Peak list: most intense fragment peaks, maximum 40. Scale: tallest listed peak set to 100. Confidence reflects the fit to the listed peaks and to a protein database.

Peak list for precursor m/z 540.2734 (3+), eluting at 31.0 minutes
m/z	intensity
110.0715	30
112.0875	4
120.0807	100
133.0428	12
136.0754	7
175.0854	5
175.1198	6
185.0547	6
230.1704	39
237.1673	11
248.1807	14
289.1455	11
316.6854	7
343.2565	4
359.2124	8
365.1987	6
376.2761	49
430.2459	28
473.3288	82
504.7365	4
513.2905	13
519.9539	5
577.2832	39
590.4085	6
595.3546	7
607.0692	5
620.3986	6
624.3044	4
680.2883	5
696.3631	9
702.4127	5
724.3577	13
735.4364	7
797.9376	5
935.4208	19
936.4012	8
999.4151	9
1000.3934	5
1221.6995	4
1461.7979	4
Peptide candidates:
#1 [TMT6plex]-EAM[Oxidation]FC[Carbamidomethyl]DFPK[TMT6plex]: 99%
PTMs: a TMT 6/10/11-plex tag on the N-terminus, oxidation on M3, carbamidomethylation on C5 and a TMT 6/10/11-plex tag on K9 | Error: +2.9 ppm | Share of listed intensity explained: 69% | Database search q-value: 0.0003 | Protein match: Complement factor H-related protein 2 (CFHR2, P36980) | Protein positions: 19-27 | Neutral mass: 1617.798 Da | Peptide ends: one end was not made by the enzyme | Order not shown by the fragments: none
Explained peaks:
110.0715	30	unassigned
112.0875	4	unassigned
120.0807	100	imm. F
133.0428	12	imm. C(cam)
136.0754	7	unassigned
175.0854	5	unassigned
175.1198	6	unassigned
185.0547	6	unassigned
230.1704	39	whole tag
237.1673	11	y2++
248.1807	14	unassigned
289.1455	11	unassigned
316.6854	7	unassigned
343.2565	4	unassigned
359.2124	8	b1
365.1987	6	unassigned
376.2761	49	y1
430.2459	28	b2
473.3288	82	y2
504.7365	4	unassigned
513.2905	13	b3-CH4SO
519.9539	5	unassigned
577.2832	39	b3
590.4085	6	unassigned
595.3546	7	unassigned
607.0692	5	unassigned
620.3986	6	y3
624.3044	4	unassigned
680.2883	5	unassigned
696.3631	9	a4
702.4127	5	unassigned
724.3577	13	b4
735.4364	7	y4
797.9376	5	unassigned
935.4208	19	unassigned
936.4012	8	unassigned
999.4151	9	b6
1000.3934	5	unassigned
1221.6995	4	unassigned
1461.7979	4	unassigned

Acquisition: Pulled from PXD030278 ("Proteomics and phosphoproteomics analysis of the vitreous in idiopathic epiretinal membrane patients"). Species: Homo sapiens. The study characterizes the vitreous proteome and phosphoproteome of patients with idiopathic epiretinal membrane, compared with patients with idiopathic macular hole as controls, to find fibrosis-related biomarkers and therapeutic targets. Samples were TMT-labelled and pooled, with parallel reaction monitoring used for verification. Recorded for this sample: material: vitreous humor. The peptides come from proteins digested with trypsin. Acquired on Orbitrap Exploris 480 with HCD.